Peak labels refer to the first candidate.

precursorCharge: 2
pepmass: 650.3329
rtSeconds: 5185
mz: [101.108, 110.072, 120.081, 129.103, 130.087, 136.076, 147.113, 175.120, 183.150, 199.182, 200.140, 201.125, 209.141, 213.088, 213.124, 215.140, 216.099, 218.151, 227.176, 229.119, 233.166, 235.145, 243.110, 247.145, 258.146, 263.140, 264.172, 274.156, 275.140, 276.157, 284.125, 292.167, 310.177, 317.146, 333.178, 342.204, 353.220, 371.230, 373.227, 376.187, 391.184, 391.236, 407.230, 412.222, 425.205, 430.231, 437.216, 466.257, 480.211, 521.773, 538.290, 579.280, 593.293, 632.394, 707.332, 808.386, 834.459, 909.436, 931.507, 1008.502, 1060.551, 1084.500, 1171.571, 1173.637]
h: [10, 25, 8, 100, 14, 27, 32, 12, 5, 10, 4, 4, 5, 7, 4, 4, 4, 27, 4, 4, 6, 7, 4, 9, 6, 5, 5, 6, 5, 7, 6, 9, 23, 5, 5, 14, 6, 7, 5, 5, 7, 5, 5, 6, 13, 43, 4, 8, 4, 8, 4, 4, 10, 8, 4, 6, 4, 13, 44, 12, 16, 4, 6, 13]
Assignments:
- 147.113: y1 +K
- 218.151: y2 +A
- 333.178: y3 +D
- 430.231: y4 +P
- 593.293: y5 +Y
- 707.332: y6 +N
- 808.386: y7 +T
- 909.436: y8 +T
- 1008.502: y9 +V
- 1171.571: y10 +Y
- 292.167: b2 +KY
- 391.236: b3 +V
- 129.103: y1-H2O
- 130.087: y1-NH3
- 200.140: y2-H2O
- 201.125: y2-NH3
- 412.222: y4-H2O
- 274.156: b2-H2O
- 275.140: b2-NH3
- 373.227: b3-H2O
- 101.108: a1
- 264.172: a2
- 284.125: internal PDA
- 317.146: internal TTN
- 480.211: internal TTNY
- 136.076: Y immonium
Candidate sequences: {"KYVTTNYPDAK": "high"}
Modified residues: none
Calculated mass: 1298.6507 Da
Error: +0.4 ppm
Share of listed intensity explained: 53%
Bonds covered: 10 of 10
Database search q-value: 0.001
Specificity: one end was not made by the enzyme

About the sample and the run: Fecal samples from existing datasets; LC-MS/MS data-dependent label-free acquisition on Orbitrap instruments, no subcellular or offline peptide fractionation; preparation per original studies. Recorded for this sample: organism: human gut metagenome; material: feces; clinical group: healthy. Digestion of the proteins employed trypsin. For these measurements the instrument was orbitrap and fragmentation was done by HCD.